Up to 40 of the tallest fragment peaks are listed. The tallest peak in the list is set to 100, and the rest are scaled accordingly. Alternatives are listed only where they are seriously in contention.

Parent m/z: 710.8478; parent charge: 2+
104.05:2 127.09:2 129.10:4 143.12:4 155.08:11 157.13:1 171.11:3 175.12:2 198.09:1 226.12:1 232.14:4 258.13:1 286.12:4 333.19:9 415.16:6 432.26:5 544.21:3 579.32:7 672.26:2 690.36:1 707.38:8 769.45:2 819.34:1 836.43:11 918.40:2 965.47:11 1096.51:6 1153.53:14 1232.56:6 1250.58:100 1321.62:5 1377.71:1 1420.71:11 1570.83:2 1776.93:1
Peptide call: VAPGMEEQFVTGR
Estimated probability: 99%
Monoisotopic mass: 1419.6816 Da
Share of listed intensity explained: 89%
Bonds covered: 12 of 12
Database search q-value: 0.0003
Protein's organism: Nematostella vectensis
Measured neutral mass: 1419.681 Da
Annotated peaks:
104.05 2 imm(M)
127.09 2 internal PG-CO
129.10 4 unknown
143.12 4 a(2)
155.08 11 internal PG
157.13 1 unknown
171.11 3 b(2)
175.12 2 y(1)
198.09 1 unknown
226.12 1 internal APG
232.14 4 y(2)
258.13 1 unknown
286.12 4 internal PGM
333.19 9 y(3)
415.16 6 internal PGME
432.26 5 y(4)
544.21 3 internal PGMEE
579.32 7 y(5)
672.26 2 internal PGMEEQ
690.36 1 y(6)-NH3
707.38 8 y(6)
769.45 2 unknown
819.34 1 unknown
836.43 11 y(7)
918.40 2 unknown
965.47 11 y(8)
1096.51 6 y(9)
1153.53 14 y(10)
1232.56 6 y(11)-H2O
1250.58 100 y(11)
1321.62 5 y(12)
1377.71 1 unknown
1420.71 11 unknown
1570.83 2 unknown
1776.93 1 unknown

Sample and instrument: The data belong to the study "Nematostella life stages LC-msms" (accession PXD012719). The sample was prepared from Nematostella vectensis. Cleaved with trypsin. Acquisition was done on Q Exactive. Fragment peaks have been charge-reduced to 1+ wherever their charge could be determined.